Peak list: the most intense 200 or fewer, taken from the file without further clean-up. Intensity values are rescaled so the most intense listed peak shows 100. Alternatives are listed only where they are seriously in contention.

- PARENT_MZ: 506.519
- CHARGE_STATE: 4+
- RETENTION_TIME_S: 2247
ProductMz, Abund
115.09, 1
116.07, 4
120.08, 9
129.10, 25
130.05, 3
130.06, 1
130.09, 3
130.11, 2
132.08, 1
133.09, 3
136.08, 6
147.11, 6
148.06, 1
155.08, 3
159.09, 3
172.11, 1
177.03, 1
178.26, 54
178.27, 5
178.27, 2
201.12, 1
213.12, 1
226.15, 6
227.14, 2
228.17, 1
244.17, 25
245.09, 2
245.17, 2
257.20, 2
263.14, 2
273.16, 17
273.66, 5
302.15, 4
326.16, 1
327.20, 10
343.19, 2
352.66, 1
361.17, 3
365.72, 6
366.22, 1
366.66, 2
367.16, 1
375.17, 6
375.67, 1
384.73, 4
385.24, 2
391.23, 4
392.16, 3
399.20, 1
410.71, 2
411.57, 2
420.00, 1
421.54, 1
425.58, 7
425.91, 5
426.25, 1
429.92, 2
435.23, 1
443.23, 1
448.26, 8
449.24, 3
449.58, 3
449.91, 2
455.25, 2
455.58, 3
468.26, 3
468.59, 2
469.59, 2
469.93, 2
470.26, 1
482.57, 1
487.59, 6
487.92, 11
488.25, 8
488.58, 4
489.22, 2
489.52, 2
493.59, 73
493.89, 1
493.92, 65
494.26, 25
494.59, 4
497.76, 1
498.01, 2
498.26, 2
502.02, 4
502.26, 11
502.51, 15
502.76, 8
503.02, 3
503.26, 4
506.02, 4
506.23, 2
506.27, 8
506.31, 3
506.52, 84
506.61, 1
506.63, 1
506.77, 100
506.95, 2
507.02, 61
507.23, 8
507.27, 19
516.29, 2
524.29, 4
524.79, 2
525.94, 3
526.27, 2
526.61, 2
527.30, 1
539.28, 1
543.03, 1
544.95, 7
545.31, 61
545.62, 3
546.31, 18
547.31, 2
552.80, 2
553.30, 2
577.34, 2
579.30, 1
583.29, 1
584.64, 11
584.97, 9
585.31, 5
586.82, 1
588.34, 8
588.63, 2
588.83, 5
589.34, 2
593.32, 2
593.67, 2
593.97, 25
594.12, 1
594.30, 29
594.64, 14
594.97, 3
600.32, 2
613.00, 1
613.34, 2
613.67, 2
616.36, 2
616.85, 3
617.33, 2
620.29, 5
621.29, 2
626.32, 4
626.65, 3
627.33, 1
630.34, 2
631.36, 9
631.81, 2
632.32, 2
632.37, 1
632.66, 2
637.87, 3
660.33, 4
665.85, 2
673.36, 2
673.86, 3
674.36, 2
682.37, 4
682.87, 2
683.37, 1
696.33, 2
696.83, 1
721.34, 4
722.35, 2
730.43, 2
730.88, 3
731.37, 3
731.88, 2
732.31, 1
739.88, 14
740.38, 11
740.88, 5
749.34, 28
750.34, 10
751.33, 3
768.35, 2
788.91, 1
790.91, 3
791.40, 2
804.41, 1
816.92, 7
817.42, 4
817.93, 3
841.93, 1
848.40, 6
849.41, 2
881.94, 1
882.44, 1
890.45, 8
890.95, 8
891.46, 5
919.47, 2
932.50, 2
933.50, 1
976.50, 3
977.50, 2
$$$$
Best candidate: WRYNEVKKKMDPGFPK (99%)
Formula: C94H143N25O23S
Calculated mass: 2022.0509 Da
Cleavages seen: 14 of 15
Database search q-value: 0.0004
Source protein: 72 kDa type IV collagenase (MMP2, P08253)
Neutral mass: 2022.047 Da
Order taken from the database: Y3-N4
Marked peaks:
147.11	y1
244.17	y2
391.23	y3
448.26	y4
545.31	y5
273.16	y5^2
660.33	y6
919.47	y8
524.29	y9^2
588.34	y10^2
637.87	y11^2
425.58	y11^3
613.00	y15^3
343.19	b2
620.29	b4
749.34	b5
375.17	b5^2
848.40	b6
976.50	b7
552.80	b8^2
616.85	b9^2
411.57	b9^3
682.37	b10^2
455.25	b10^3
739.88	b11^2
493.59	b11^3
525.94	b12^3
816.92	b13^2
544.95	b13^3
890.45	b14^2
593.97	b14^3
626.32	b15^3
129.10	y1-H2O
130.09	y1-NH3
226.15	y2-H2O
227.14	y2-NH3
326.16	b2-NH3
489.22	b3-NH3
732.31	b5-NH3
366.66	b5-NH3^2
673.36	b10-H2O^2
673.86	b10-NH3^2
730.88	b11-H2O^2
731.37	b11-NH3^2
881.94	b14-NH3^2
721.34	a5
502.02	precursor-H2O^4
502.26	precursor-NH3^4
506.52	precursor^4
155.08	int(PG)
228.17	int(VK)
257.20	int(KK)
302.15	int(PGF)
399.20	int(PGFP)
503.26	int(KKMD)
506.23	int(YNEV)
120.08	immonium F
136.08	immonium Y
159.09	immonium W
245.17	y2 13C
273.66	y5^2 13C
367.16	b5-NH3^2 13C
375.67	b5^2 13C
425.91	y11^3 13C
426.25	y11^3 13C2
455.58	b10^3 13C
493.92	b11^3 13C
494.26	b11^3 13C2
494.59	b11^3 13C3
502.51	precursor-NH3^4 13C
502.76	precursor-NH3^4 13C2
503.02	precursor-NH3^4 13C3
506.77	precursor^4 13C
507.02	precursor^4 13C2
507.27	precursor^4 13C3
524.79	y9^2 13C
526.27	b12^3 13C
526.61	b12^3 13C2
546.31	y5 13C
547.31	y5 13C2
553.30	b8^2 13C
588.83	y10^2 13C
589.34	y10^2 13C2
594.30	b14^3 13C
594.64	b14^3 13C2
594.97	b14^3 13C3
613.34	y15^3 13C
613.67	y15^3 13C2
621.29	b4 13C
626.65	b15^3 13C
674.36	b10-NH3^2 13C
682.87	b10^2 13C
683.37	b10^2 13C2
722.35	a5 13C
731.88	b11-NH3^2 13C
740.38	b11^2 13C
740.88	b11^2 13C2
750.34	b5 13C
817.42	b13^2 13C
817.93	b13^2 13C2
849.41	b6 13C
882.44	b14-NH3^2 13C
890.95	b14^2 13C
891.46	b14^2 13C2
977.50	b7 13C

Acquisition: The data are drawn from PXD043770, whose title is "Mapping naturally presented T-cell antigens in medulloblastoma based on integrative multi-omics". The material is from Homo sapiens. Conditions of this sample: material: brain tumor tissue; clinical group: medulloblastoma; extract: HLA class II immunoprecipitation (Tü39 and L243). Keep in mind that nobody digested this sample with a protease before measuring it. Fragmentation by HCD; spectra measured on Orbitrap Fusion Lumos.